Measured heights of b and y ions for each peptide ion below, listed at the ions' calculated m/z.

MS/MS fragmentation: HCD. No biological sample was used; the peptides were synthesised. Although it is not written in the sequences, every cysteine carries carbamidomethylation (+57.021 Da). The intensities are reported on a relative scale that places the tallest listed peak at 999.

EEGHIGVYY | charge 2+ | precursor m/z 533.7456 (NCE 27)
BEGIN PEAKS
(182.081 999) y1
(259.092 22) b2
(312.143 6) b6(2+)
(345.145 551) y2
(361.677 18) b7(2+)
(443.209 12) b8(2+)
(444.213 4) y3
(453.173 77) b4
(501.234 2) y4
(566.257 90) b5
(614.318 6) y5
(623.278 111) b6
(722.347 513) b7
(751.377 3) y6
(808.399 52) y7
(885.410 274) b8
(937.441 8) y8
END PEAKS

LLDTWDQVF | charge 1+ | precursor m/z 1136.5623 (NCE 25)
BEGIN PEAKS
(166.086 35) y1
(227.175 53) b2
(265.155 16) y2
(342.202 77) b3
(393.213 53) y3
(443.250 266) b4
(508.240 34) y4
(629.329 293) b5
(694.320 86) y5
(744.356 472) b6
(795.367 73) y6
(872.415 719) b7
(910.394 23) y7
(971.483 999) b8
END PEAKS

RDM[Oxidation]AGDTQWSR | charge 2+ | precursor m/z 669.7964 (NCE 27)
BEGIN PEAKS
(175.119 158) y1
(262.151 27) y2
(272.135 200) b2
(419.171 22) b3
(547.229 13) b5
(576.289 21) y4
(582.741 26) b10(2+)
(662.256 943) b6
(677.337 999) y5
(763.304 28) b7
(792.363 16) y6
(849.385 24) y7
(891.362 120) b8
(920.422 44) y8
(1067.458 87) y9
(1077.442 57) b9
(1164.474 63) b10
(1182.484 43) y10
END PEAKS

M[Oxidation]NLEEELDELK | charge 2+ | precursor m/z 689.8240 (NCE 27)
BEGIN PEAKS
(147.113 159) y1
(260.197 233) y2
(262.086 999) b2
(375.170 774) b3
(389.239 143) y3
(502.743 3) y8(2+)
(504.212 98) b4
(504.266 199) y4
(559.285 22) y9(2+)
(617.350 214) y5
(633.255 58) b5
(746.393 279) y6
(762.297 39) b6
(875.436 566) y7
(990.408 25) b8
(1004.478 873) y8
(1117.562 411) y9
(1119.451 24) b9
(1231.605 99) y10
END PEAKS

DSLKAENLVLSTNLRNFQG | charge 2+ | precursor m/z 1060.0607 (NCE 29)
BEGIN PEAKS
(204.098 76) y2
(316.150 64) b3
(444.245 126) b4
(515.282 383) b5
(621.310 175) y5
(644.325 353) b6
(734.394 72) y6
(758.368 147) b7
(848.437 196) y7
(871.452 301) b8
(902.489 311) y16(2+)
(949.485 244) y8
(958.515 111) b17(2+)
(959.031 171) y17(2+)
(970.520 199) b9
(1002.547 332) y18(2+)
(1022.545 185) b18(2+)
(1036.517 803) y9
(1083.604 222) b10
(1149.601 999) y10
(1248.670 456) y11
(1361.754 159) y12
(1475.797 112) y13
END PEAKS

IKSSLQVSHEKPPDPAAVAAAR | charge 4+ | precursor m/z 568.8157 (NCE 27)
BEGIN PEAKS
(175.119 34) y1
(242.186 114) b2
(244.153 24) y5(2+)
(317.193 26) y3
(363.716 277) y8(2+)
(388.230 123) y4
(487.299 106) y5
(516.279 463) b14(3+)
(518.283 165) y11(2+)
(558.336 146) y6
(572.309 107) b16(3+)
(595.988 60) b17(3+)
(619.671 49) y18(3+)
(629.011 34) b18(3+)
(648.681 35) y19(3+)
(677.692 999) y20(3+)
(715.381 86) y14(2+)
(720.390 196) y21(3+)
(726.426 460) y8
(758.897 62) y15(2+)
(773.915 117) b14(2+)
(808.431 39) y16(2+)
END PEAKS

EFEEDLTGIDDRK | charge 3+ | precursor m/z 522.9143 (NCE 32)
BEGIN PEAKS
(147.113 54) y1
(267.138 18) y4(2+)
(277.118 73) b2
(303.214 219) y2
(323.680 58) y5(2+)
(352.190 240) y6(2+)
(402.714 562) y7(2+)
(406.161 20) b3
(418.241 290) y3
(459.256 255) y8(2+)
(516.770 339) y9(2+)
(533.268 553) y4
(581.291 371) y10(2+)
(645.812 307) y11(2+)
(646.352 225) y5
(703.373 999) y6
(719.346 29) y12(2+)
(804.421 716) y7
(917.505 106) y8
(1032.532 109) y9
END PEAKS

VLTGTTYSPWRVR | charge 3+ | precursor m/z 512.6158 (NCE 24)
BEGIN PEAKS
(175.119 20) y1
(213.160 120) b2
(314.207 14) b3
(482.262 15) y7(2+)
(532.785 23) y8(2+)
(583.309 27) y9(2+)
(611.820 167) y10(2+)
(662.344 999) y11(2+)
(718.886 147) y12(2+)
END PEAKS

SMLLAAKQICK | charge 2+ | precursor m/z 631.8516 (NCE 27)
BEGIN PEAKS
(147.113 157) y1
(219.080 706) b2
(307.143 327) y2
(332.164 867) b3
(374.213 10) y6(2+)
(409.731 88) y7(2+)
(420.228 96) y3
(445.248 201) b4
(466.273 405) y8(2+)
(516.285 122) b5
(522.815 761) y9(2+)
(548.286 166) y4
(587.322 86) b6
(588.336 143) y10(2+)
(676.381 237) y5
(715.417 29) b7
(747.418 578) y6
(818.455 999) y7
(843.476 109) b8
(931.539 582) y8
(956.560 195) b9
(1044.623 287) y9
(1116.590 87) b10
END PEAKS

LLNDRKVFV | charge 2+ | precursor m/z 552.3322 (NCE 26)
BEGIN PEAKS
(118.086 42) y1
(227.175 359) b2
(265.155 768) y2
(341.218 59) b3
(364.223 46) y3
(420.259 399) b7(2+)
(439.248 371) y7(2+)
(456.245 118) b4
(493.793 999) b8(2+)
(495.790 452) y8(2+)
(612.346 34) b5
(648.419 212) y5
(740.441 261) b6
(763.446 113) y6
(839.510 859) b7
(877.489 785) y7
(990.573 58) y8
END PEAKS

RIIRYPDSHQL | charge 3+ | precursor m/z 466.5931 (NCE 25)
BEGIN PEAKS
(132.102 16) y1
(260.160 68) y2
(270.192 22) b2
(348.669 9) y6(2+)
(351.724 12) b5(2+)
(397.219 4) y3
(457.764 222) b7(2+)
(484.251 34) y4
(501.280 42) b8(2+)
(564.793 5) y9(2+)
(569.809 999) b9(2+)
(599.278 3) y5
(621.336 9) y10(2+)
(633.839 99) b10(2+)
(696.331 13) y6
(859.394 4) y7
END PEAKS